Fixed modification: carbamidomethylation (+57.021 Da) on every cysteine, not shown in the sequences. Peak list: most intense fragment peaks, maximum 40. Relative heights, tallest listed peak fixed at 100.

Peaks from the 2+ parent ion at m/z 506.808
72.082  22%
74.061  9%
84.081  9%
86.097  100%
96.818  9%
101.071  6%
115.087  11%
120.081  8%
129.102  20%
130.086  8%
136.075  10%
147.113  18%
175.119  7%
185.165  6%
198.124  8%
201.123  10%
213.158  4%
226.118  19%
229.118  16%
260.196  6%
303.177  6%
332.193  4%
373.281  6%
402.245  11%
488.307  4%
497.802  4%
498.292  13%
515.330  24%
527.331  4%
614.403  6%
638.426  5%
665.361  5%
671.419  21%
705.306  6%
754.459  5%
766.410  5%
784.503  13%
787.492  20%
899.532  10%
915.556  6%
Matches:
  IDLGVLVAGR, good, 90%
Monoisotopic mass: 1011.6077 Da | Explained intensity: 57% | Cleavages seen: 8 of 9 | Neutral mass: 1011.601 Da | Residues whose order the peaks leave open: A8-G9
Fragment matches:
ion	m/z
y1 +R	175.12
y3 +AG	303.18
y4 +V	402.25
y5 +L	515.33
y6 +V	614.40
y7 +G	671.42
y8 +L	784.50
y9 +D	899.53
b2 +ID	229.12
b5 +LGV	498.29
a2	201.12
precursor-H2O^2+	497.80
internal VL-CO	185.17
internal VL	213.16
immonium V	72.08
immonium L/I	86.10

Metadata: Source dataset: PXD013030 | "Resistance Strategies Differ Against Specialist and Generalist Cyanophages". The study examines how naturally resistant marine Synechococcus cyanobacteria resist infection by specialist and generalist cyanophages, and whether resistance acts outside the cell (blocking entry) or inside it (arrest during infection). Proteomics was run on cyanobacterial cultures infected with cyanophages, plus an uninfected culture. Conditions of this sample: organism: Synechococcus; treatment: uninfected. Enzymatic digestion was performed using trypsin. Peptides were fragmented with HCD and the spectra were recorded on Q Exactive.